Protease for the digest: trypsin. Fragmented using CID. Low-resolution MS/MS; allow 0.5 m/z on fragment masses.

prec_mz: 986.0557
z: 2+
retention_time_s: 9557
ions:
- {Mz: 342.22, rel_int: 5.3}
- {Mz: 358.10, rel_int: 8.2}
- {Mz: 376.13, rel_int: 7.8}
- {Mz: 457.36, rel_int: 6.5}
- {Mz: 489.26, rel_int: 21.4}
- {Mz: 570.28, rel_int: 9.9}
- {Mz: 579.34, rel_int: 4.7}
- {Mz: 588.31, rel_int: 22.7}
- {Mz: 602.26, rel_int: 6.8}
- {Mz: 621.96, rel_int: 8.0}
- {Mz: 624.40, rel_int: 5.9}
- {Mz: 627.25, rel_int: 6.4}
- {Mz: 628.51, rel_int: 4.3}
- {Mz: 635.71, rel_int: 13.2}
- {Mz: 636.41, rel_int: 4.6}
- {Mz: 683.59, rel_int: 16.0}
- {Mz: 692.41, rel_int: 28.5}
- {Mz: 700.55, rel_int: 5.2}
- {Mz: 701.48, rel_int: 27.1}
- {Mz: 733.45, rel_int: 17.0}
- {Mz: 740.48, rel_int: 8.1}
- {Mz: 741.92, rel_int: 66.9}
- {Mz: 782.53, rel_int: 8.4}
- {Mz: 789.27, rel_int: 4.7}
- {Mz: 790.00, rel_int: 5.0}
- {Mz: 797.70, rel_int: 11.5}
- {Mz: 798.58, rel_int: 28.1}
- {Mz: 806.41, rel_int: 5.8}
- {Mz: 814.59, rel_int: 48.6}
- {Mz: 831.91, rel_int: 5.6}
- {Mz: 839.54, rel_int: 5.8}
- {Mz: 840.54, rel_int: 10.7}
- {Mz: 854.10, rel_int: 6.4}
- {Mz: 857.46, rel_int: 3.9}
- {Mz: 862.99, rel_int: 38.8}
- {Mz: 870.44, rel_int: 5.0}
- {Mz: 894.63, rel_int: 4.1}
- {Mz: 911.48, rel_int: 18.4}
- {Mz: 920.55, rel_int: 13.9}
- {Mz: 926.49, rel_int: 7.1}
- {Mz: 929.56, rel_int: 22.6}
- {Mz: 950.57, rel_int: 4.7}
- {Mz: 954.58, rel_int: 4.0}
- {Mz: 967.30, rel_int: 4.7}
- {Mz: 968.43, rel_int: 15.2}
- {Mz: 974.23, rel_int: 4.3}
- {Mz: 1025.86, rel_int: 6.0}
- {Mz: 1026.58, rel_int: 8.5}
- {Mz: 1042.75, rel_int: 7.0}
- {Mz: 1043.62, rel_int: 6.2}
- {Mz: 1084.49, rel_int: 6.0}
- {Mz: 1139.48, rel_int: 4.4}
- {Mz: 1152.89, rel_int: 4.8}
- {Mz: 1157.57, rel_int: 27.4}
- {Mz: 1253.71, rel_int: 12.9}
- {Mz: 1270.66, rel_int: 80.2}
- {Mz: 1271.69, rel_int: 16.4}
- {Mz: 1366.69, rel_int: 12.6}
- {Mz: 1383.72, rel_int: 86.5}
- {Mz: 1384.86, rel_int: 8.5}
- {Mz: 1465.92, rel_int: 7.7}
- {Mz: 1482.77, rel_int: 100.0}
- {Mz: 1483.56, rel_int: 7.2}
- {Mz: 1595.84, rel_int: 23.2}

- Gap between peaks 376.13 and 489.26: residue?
  Gap 113.13: leucine or isoleucine (L/I), residue mass 113.08.

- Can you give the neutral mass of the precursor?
  Multiplying (m/z − 1.00728) by 2 gives a neutral mass of 1970.097 Da.

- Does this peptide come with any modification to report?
  No, nothing to report.

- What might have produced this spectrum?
  #1 SVLSSKVIDNNIIVLEDL: 0.99

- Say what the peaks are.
  y3: 376.13
y4: 489.26
y5: 588.31
y11: 1270.66
b6: 602.26
b9: 929.56
b13: 1383.72
b13++: 692.41
b14: 1482.77
b14++: 741.92
b15: 1595.84
b15++: 798.58
b16++: 862.99
b17++: 920.55
y3-H2O: 358.10
y5-H2O: 570.28
y13-H2O++: 740.48
b10-NH3: 1026.58
b13-NH3: 1366.69
b14-NH3: 1465.92
y6 or b7: 701.48
y7 or b8: 814.59
b9-H2O or y8-NH3: 911.48
y10 or b11: 1157.57
b12-NH3 or y11-NH3: 1253.71
y11 M+1: 1271.69
b13 M+1: 1384.86

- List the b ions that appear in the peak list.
  b6, b9, b13, b14, b15, b16 and b17.